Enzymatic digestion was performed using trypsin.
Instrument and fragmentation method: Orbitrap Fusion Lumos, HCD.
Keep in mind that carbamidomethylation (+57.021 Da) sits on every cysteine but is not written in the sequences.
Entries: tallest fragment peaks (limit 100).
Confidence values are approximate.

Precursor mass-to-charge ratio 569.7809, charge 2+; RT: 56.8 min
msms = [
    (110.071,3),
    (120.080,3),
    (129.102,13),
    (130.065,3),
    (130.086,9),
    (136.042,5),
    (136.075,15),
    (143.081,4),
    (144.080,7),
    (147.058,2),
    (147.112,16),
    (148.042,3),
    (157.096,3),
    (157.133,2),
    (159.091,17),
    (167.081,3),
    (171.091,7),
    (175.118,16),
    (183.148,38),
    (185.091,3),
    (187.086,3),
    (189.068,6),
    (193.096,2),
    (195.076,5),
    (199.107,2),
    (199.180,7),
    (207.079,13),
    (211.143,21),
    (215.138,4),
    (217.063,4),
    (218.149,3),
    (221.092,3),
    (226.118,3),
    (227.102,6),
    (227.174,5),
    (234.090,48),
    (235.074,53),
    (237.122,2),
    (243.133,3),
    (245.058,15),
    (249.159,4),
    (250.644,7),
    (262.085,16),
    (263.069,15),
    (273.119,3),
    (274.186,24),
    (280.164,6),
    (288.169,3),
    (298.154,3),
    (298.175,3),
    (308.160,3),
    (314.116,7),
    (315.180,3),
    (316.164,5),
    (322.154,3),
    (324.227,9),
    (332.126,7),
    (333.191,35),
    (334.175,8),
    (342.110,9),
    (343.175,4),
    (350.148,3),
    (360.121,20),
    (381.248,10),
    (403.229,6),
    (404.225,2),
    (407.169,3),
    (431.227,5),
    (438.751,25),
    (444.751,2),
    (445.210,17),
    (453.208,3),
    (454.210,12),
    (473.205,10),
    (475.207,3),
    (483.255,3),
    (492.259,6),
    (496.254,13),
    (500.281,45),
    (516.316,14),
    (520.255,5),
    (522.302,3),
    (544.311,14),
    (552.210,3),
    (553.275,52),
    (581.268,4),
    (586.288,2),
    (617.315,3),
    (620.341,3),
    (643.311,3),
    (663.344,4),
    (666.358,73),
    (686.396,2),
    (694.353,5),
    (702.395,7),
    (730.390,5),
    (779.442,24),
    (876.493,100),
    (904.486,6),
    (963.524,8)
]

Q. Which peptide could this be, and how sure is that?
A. (+27.99)-M(+15.99)SPILGYWK - 85%; alternatively M(+15.99)S(+27.99)PILGYWK - 5%
Same sequence; the site is what is uncertain.

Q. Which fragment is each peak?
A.
147.112 → y_1
333.191 → y_2
496.254 → y_3
553.275 → y_4
666.358 → y_5
779.442 → y_6
876.493 → y_7
438.751 → y_7^2
963.524 → y_8
263.069 → b_2
360.121 → b_3
473.205 → b_4
586.288 → b_5
643.311 → b_6
129.102 → y_1-H2O
130.086 → y_1-NH3
315.180 → y_2-H2O
316.164 → y_2-NH3
245.058 → b_2-H2O
342.110 → b_3-H2O
148.042 → a_1
235.074 → a_2
332.126 → a_3
445.210 → a_4
157.096 → internal SP-CO
167.081 → internal SP-H2O
183.148 → internal PI-CO
185.091 → internal SP
193.096 → internal GY-CO
199.180 → internal IL-CO
211.143 → internal PI
221.092 → internal GY
227.174 → internal IL
280.164 → internal SPI-H2O
298.175 → internal SPI
322.154 → internal YW-CO
324.227 → internal PIL
334.175 → internal LGY
350.148 → internal YW
381.248 → internal PILG
407.169 → internal GYW
520.255 → internal LGYW
544.311 → internal PILGY
730.390 → internal PILGYW
136.075 → imm. Y
159.091 → imm. W

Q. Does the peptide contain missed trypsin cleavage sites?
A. It has none.

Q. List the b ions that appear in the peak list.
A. b2, b3, b4, b5 and b6.

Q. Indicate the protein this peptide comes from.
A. Glutathione S-transferase class-mu 26 kDa isozyme (P08515, Schistosoma japonicum), residues 1 to 9.

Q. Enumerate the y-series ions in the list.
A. y1, y2, y3, y4, y5, y6, y7 and y8.